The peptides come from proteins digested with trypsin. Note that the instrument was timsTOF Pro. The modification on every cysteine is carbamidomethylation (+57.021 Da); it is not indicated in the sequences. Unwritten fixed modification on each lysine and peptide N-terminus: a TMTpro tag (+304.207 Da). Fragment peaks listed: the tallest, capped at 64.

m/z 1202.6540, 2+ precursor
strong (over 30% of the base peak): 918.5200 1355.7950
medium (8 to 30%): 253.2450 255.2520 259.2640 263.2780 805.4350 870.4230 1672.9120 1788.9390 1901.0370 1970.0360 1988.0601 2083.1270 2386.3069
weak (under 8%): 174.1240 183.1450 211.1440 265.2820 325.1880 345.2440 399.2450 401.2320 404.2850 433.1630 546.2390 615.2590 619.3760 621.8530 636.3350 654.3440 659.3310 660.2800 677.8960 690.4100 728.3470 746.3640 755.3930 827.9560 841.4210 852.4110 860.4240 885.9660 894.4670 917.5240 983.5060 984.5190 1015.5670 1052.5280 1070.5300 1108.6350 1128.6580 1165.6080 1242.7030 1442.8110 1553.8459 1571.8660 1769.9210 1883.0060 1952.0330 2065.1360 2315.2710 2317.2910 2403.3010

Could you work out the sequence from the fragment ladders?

The precursor sits at m/z 1202.6540 with charge 2+, so the neutral mass is 2403.293 Da.

Starting from a proton (1.007), the b series reads from the N-terminus:
b1 404.2850: +403.2777 = V with the terminal +304.21
b? 619.3760: +215.0910 = a gap that could be N + T, or Q + S
b? 690.4100: +71.0340 = A
b? 805.4350: +115.0250 = D
b? 918.5200: +113.0850 = L/I
b? 1015.5670: +97.0470 = P
b? 1128.6580: +113.0910 = L/I
b? 1242.7030: +114.0450 = N
b? 1355.7950: +113.0920 = L/I
b? 1442.8110: +87.0160 = S
b? 1571.8660: +129.0550 = E
b? 1672.9120: +101.0460 = T
b? 1901.0370: +228.1250 = a gap that could be D + L/I, or E + V
b? 1988.0601: +87.0231 = S
b? 2315.2710: +327.2109 = a gap (residues unknown)
Gap between the last b ion and the whole peptide (MH+, less water): 71.02 = A

So far the sequence reads V(215.0910 Da)ADLPLNLSET(228.1250 Da)S(327.2109 Da)A, with masses in place of the unread parts. L is written for L/I.

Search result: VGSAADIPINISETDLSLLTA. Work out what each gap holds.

GSA weighs 215.091, for the gap of 215.0910.
DL weighs 228.111, for the gap of 228.1250.
LLT weighs 327.216, for the gap of 327.2109.
Calculated mass 2403.307 Da; observed 2403.293 Da.

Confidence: 99%
Peak annotations: b1 404.29, b4 619.38, b5 690.41, b6 805.44, b7 918.52, b8 1015.57, b9 1128.66, b10 1242.70, b11 1355.80, b12 1442.81, b13 1571.87, b14 1672.91, b16 1901.04, b17 1988.06, b20 2315.27, b13-H2O 1553.85, b15-H2O 1769.92, b16-H2O 1883.01, b17-H2O 1970.04, b18-H2O 2083.13, int. IP 211.14, int. PIN 325.19, int. PINISE 654.34